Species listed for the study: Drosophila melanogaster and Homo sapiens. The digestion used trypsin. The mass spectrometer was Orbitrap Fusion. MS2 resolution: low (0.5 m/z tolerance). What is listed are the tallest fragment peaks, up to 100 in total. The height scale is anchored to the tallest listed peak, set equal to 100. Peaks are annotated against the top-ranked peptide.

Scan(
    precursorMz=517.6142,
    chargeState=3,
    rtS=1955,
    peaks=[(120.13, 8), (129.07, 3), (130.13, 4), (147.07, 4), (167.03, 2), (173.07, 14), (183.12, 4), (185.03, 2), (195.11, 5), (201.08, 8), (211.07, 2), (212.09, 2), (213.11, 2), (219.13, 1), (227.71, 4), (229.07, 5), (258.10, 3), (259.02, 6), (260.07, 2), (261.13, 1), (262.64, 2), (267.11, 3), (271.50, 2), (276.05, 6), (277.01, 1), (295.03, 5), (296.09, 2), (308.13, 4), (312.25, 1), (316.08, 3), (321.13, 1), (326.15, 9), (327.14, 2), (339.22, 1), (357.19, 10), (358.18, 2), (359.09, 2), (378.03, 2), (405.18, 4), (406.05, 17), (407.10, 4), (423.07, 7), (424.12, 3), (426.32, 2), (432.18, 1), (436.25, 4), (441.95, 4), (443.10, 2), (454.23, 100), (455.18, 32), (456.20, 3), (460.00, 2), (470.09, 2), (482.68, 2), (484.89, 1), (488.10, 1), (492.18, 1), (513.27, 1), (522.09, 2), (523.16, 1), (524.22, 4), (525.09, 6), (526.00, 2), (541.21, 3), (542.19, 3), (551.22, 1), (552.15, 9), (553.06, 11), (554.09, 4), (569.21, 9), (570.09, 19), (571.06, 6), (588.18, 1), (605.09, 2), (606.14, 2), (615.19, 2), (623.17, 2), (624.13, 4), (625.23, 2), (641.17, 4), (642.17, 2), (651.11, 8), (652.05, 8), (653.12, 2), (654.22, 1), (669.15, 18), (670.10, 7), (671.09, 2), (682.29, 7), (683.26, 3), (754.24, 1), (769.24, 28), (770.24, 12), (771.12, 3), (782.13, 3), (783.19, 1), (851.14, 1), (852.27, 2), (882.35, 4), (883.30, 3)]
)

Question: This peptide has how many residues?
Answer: The peptide has 13 residues.

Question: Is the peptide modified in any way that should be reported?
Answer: Yes. What should be reported: oxidation on M2.

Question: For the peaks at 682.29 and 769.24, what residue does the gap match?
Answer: Observed 86.95, residue mass 87.03, matched to serine (S).

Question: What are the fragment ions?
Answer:
ion	m/z
y1	147.07
b2-NH3	259.02
b2	276.05
y3	357.19
y3+i	358.18
b3-NH3	406.05
b3-NH3+i	407.10
b3	423.07
b3+i	424.12
y4	454.23
y4+i	455.18
b4-H2O or y5-NH3	552.15
b4-NH3	553.06
b4-NH3+i	554.09
y5	569.21
b4	570.09
b4+i	571.06
b5-H2O	651.11
b5	669.15
b5+i	670.10
y6	682.29
y6+i	683.26
y7	769.24
y7+i	770.24
y8	882.35
y8+i	883.30

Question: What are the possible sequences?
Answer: QM[Oxidation]FFVLSLDPPIK
How sure: 0.99
Lower-ranked matches: none

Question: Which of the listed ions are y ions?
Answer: y1, y3, y4, y5, y6, y7 and y8.